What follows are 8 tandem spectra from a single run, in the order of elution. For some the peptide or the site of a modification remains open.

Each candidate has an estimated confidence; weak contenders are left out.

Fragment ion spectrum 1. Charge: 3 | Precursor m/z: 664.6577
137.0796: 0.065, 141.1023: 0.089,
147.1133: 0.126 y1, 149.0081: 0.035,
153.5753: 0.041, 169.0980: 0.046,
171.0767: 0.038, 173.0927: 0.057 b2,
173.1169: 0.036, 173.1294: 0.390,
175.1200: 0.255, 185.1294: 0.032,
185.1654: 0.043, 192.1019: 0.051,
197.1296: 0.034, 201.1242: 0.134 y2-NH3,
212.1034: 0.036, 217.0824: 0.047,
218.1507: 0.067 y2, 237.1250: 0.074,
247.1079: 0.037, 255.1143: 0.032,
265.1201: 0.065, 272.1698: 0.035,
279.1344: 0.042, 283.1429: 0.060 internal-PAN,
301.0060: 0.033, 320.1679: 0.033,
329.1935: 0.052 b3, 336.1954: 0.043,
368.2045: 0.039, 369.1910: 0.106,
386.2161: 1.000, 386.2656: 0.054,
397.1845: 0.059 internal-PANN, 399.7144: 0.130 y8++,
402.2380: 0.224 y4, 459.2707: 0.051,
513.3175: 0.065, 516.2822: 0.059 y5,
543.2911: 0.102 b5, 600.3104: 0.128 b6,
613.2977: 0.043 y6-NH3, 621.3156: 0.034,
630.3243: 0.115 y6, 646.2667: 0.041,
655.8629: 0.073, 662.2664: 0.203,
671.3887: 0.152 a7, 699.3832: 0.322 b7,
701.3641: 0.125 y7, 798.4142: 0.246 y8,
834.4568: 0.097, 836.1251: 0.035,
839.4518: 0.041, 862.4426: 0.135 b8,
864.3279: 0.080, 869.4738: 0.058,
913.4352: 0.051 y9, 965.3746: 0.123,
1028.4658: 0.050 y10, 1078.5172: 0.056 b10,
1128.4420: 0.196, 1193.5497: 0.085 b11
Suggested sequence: ATRVDGVYTDDPANNPSAK selected as M+1, probability 0.99
Modifications: none; Protein's organism: Kuenenia stuttgartiensis

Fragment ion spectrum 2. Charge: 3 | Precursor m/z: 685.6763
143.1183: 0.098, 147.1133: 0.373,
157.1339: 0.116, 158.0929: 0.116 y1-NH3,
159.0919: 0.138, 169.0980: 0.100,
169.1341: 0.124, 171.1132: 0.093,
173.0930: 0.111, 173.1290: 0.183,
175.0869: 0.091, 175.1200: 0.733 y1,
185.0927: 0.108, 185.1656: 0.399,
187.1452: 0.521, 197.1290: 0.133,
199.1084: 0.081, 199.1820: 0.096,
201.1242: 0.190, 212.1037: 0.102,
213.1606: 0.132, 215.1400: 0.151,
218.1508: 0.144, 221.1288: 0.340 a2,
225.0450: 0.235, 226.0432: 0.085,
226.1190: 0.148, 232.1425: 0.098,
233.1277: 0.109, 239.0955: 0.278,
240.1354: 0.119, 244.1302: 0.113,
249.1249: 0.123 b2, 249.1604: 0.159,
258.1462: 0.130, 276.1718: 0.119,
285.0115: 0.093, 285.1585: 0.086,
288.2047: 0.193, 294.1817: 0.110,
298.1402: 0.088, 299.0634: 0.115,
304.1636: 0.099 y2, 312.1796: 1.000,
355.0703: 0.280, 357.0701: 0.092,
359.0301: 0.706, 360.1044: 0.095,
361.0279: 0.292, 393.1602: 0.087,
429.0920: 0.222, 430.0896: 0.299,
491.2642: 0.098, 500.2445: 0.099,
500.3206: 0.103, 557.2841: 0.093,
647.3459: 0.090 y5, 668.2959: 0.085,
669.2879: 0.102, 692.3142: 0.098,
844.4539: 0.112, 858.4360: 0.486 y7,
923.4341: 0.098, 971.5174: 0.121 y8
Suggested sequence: TFKEDN(+0.98)GKYLPNTLEER, probability 0.70

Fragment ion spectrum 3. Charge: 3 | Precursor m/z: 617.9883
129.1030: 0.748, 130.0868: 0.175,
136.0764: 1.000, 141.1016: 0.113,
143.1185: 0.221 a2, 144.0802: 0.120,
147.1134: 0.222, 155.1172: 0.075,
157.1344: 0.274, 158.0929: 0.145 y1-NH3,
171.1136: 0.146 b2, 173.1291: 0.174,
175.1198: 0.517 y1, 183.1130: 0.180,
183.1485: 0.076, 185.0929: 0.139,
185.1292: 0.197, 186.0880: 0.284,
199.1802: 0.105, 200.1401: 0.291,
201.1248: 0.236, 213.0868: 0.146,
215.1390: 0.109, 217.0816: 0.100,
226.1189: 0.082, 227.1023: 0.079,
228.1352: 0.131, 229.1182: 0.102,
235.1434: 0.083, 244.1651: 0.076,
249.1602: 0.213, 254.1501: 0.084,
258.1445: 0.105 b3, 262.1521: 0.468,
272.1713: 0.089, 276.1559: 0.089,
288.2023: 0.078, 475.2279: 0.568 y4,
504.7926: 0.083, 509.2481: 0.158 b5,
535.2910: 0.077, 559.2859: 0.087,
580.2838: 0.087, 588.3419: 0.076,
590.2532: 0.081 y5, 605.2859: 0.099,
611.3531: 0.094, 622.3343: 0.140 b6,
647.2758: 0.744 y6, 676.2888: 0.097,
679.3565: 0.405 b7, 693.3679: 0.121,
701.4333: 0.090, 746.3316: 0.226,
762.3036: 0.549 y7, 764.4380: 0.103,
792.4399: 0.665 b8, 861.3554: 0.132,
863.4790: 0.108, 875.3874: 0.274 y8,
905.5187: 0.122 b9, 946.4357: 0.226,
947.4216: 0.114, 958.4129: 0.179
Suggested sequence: VASHNLGIIALDGDGNER selected as M+1, probability 0.99
Modifications: none

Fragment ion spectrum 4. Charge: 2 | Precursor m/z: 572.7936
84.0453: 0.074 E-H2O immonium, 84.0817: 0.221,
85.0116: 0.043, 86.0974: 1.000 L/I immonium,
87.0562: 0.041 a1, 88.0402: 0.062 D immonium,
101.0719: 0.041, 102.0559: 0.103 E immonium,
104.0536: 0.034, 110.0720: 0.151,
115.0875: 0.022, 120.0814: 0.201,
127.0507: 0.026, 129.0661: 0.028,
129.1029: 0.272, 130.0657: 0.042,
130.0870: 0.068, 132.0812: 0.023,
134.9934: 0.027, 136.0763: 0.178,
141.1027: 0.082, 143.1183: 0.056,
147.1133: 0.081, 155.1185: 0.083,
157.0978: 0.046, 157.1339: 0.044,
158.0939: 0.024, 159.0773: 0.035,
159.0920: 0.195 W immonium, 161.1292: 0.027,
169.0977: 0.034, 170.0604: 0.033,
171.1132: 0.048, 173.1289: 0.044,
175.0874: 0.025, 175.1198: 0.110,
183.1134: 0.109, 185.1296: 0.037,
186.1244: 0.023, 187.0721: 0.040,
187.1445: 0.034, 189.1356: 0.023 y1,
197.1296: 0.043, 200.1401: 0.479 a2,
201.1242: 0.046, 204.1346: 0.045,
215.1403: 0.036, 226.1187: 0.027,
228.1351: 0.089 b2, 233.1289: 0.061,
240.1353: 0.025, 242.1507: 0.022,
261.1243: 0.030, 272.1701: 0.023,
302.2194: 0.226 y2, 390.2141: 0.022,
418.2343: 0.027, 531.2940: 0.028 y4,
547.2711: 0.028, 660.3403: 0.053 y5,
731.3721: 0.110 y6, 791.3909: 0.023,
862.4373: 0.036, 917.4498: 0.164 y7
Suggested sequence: NIWAENDLR(+14.02), probability 0.55; NIWAEND(+14.02)LR, probability 0.15
Too few site-determining ions to place the modification firmly.

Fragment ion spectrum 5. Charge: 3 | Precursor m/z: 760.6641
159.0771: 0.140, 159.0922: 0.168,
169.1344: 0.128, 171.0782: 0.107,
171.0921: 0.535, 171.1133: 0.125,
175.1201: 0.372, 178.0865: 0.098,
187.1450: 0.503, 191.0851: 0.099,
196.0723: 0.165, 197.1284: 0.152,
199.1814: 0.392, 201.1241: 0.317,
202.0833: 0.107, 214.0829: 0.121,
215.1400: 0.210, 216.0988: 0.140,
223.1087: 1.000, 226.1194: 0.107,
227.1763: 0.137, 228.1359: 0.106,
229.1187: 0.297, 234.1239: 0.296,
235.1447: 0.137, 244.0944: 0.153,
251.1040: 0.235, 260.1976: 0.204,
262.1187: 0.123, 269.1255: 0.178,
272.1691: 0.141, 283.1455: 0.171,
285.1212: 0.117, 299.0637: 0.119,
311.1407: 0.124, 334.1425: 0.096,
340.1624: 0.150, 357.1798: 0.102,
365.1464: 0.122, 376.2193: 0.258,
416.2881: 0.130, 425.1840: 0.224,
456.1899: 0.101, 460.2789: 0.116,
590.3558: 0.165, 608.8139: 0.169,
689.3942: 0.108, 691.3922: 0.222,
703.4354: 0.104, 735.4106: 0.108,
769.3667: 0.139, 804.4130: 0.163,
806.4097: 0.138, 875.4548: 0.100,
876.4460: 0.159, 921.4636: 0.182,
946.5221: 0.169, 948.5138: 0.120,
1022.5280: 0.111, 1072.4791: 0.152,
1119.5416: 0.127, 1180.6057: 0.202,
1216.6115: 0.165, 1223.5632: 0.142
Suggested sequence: no confident match

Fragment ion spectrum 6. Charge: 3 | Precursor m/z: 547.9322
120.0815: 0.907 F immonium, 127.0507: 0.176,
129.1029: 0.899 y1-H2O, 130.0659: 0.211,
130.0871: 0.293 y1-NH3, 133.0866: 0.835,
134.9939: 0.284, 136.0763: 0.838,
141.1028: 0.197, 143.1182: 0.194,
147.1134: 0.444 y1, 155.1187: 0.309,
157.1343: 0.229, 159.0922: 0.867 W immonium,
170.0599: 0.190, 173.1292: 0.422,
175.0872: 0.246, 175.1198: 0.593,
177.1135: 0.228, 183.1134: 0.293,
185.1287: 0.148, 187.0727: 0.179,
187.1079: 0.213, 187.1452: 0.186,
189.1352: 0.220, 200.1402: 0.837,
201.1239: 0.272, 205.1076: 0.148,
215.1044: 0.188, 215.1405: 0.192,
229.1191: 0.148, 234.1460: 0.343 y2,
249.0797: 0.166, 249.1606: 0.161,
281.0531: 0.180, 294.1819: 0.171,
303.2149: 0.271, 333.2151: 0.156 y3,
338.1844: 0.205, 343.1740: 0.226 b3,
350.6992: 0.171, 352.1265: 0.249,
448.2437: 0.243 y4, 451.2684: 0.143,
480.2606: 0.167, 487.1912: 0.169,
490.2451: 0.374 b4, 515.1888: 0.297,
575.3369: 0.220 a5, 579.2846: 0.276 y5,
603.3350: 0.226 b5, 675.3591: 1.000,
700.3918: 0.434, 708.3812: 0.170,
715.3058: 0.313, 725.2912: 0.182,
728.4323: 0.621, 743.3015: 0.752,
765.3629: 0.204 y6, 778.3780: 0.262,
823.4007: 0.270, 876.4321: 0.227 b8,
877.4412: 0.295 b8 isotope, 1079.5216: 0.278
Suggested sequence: ARDFISGEWMDVSK selected as M+1, probability 0.99
Modifications: none

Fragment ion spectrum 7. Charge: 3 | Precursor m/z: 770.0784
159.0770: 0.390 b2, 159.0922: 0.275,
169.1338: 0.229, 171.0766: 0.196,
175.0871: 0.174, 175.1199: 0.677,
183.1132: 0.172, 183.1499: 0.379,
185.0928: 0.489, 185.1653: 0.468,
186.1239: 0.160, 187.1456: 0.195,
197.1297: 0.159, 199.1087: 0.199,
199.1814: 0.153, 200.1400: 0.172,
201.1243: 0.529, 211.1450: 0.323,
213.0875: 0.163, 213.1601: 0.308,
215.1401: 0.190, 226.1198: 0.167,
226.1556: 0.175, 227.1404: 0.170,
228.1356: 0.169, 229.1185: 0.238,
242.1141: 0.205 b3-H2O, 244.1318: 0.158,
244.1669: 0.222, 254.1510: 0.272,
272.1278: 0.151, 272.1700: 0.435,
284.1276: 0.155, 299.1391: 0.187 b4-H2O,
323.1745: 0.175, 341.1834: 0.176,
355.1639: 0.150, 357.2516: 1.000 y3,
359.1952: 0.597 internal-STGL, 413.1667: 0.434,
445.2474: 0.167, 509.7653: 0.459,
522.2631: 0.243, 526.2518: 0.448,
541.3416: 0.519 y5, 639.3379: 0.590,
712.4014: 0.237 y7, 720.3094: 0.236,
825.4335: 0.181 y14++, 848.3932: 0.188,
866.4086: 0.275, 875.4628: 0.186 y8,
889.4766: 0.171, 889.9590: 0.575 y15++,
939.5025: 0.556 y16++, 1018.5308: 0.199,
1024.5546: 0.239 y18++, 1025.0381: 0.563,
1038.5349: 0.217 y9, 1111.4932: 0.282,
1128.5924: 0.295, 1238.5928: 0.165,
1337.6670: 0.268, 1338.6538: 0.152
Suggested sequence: ASTGLVENIRVEYYGNPSPLK selected as M+1, probability 0.98
Modifications: none; Protein's organism: Kuenenia stuttgartiensis

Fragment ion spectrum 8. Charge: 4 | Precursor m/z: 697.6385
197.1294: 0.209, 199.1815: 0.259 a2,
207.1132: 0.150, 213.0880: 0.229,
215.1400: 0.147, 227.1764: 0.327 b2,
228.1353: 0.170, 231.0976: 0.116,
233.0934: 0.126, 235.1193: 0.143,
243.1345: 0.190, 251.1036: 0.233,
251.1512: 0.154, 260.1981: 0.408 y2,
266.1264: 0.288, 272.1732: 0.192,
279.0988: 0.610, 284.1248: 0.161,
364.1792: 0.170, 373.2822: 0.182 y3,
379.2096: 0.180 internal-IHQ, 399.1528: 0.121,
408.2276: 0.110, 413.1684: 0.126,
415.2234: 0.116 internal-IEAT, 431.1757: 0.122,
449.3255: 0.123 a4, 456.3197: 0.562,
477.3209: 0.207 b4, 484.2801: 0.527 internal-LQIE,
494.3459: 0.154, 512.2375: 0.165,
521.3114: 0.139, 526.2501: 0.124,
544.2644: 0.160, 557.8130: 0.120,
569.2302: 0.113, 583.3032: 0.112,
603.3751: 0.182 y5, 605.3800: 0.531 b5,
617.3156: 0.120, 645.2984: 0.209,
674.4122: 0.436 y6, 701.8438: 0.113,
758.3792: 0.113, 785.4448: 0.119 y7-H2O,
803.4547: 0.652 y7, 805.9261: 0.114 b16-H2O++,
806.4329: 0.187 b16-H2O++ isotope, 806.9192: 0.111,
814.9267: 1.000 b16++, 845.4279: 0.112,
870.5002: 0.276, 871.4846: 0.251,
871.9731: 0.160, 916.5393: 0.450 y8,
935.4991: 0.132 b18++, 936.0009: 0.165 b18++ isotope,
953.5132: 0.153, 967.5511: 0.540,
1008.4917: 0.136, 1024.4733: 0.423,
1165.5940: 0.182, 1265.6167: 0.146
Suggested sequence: ILIHQPSTGIHGTASDLQIEATEILK selected as M+2, probability 0.90
Modifications: none; Protein's organism: Kuenenia stuttgartiensis

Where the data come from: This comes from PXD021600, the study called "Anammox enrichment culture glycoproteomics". Species listed for the study: Candidatus Kuenenia stuttgartensis and Candidatus Brocadia sapporoensis. The study characterises the surface-layer protein glycosylation of anammox bacteria, mainly Ca. Kuenenia stuttgartiensis, using a new untargeted glycoproteomics approach that bins glycan masses from high-resolution shotgun proteomics data. Enrichment culture biomass and a gel-isolated putative surface-layer protein of Ca. Brocadia sapporoensis were analysed. Sample details: material: enrichment culture biomass. The enzyme used for digestion was trypsin. Setup: Q Exactive, HCD.